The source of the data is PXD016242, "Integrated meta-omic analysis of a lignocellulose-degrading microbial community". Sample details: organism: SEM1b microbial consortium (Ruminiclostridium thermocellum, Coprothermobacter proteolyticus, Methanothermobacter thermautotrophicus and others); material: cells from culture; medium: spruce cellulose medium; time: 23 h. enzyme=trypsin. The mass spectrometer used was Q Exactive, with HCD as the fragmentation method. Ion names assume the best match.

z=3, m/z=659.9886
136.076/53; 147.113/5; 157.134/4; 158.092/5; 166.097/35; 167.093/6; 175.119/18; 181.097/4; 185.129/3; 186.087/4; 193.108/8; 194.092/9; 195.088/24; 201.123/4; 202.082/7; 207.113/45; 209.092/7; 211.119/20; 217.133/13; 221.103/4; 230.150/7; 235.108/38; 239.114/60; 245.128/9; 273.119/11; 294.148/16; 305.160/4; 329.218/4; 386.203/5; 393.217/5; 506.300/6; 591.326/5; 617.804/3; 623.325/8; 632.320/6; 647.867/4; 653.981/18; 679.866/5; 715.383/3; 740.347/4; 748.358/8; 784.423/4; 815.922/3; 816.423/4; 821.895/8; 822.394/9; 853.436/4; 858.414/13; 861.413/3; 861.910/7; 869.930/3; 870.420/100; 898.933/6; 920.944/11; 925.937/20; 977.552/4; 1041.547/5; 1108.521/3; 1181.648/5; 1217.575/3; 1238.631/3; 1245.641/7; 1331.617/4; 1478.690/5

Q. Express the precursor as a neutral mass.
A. 1976.944 Da [(m/z − 1.00728) × 3].

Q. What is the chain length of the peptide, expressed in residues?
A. 15 residues in total.

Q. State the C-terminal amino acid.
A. The residue is arginine (R).

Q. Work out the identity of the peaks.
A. y1 = 175.119, y4 = 632.320, y6 = 858.414, y9++ = 617.804, y11++ = 748.358, y12++ = 821.895, y13++ = 870.420, y14++ = 920.944, b2 = 239.114, b10 = 1217.575, y1-NH3 = 158.092, y2-NH3 = 305.160, y10-NH3 = 1331.617, y11-NH3 = 1478.690, y13-NH3++ = 861.910, b2-H2O = 221.103, a2 = 211.119, prec-H2O+++ = 653.981, internal PF-CO = 217.133, internal PF = 245.128, immonium Y = 136.076, y12++ isotope = 822.394

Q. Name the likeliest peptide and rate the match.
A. HTPFFNGYRPQ(+0.98)FYFR (0.85)

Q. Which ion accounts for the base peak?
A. It is y13++ at m/z 870.420: the last 13 residues (PFFNGYRPQFYFR), charge 2+.

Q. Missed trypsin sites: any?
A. There are none.